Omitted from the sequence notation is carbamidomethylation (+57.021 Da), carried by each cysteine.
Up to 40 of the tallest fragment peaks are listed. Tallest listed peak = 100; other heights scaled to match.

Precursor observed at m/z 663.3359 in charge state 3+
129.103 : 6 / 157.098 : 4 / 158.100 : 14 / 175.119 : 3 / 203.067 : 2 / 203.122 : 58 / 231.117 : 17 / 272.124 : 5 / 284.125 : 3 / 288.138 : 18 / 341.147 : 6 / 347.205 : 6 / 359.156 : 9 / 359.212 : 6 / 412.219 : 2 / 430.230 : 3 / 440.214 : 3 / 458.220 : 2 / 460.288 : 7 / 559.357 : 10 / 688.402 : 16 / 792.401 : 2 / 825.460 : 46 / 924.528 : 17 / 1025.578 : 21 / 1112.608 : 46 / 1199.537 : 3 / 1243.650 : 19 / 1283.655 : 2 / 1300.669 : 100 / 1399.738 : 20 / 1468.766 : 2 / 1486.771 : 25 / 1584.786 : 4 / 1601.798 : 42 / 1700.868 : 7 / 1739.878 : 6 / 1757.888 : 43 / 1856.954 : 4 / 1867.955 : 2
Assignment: MVGVDSVGMSTVHEVITAR - 0.99
Molecular formula: C83H142N24O28S2
Calculated mass: 1986.9867 Da
Bond coverage: 17 of 18
Protein match: Purine nucleoside phosphorylase (LOC113496055, A0A7E5VS26)
Order not fixed by the main ion series: T17-A18
Fragment annotation: y1 +R at 175.119 | y3 +TA at 347.205 | y4 +I at 460.288 | y5 +V at 559.357 | y6 +E at 688.402 | y7 +H at 825.460 | y8 +V at 924.528 | y9 +T at 1025.578 | y10 +S at 1112.608 | y11 +M at 1243.650 | y12 +G at 1300.669 | y13 +V at 1399.738 | y14 +S at 1486.771 | y15 +D at 1601.798 | y16 +V at 1700.868 | y17 +G at 1757.888 | y18 +V at 1856.954 | b2 +MV at 231.117 | b3 +G at 288.138 | y12-NH3 at 1283.655 | y14-H2O at 1468.766 | y15-NH3 at 1584.786 | y15-H2O^2 at 792.401 | y17-H2O at 1739.878 | a2 at 203.122 | internal-VG-CO at 129.103 | internal-VG at 157.098 | internal-DS at 203.067 | internal-GVD at 272.124 | internal-GVDS at 359.156

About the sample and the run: The study's record names Spodoptera frugiperda and Trichoplusia ni. Protease used: trypsin. Note that fragments of known charge are reported as if singly charged.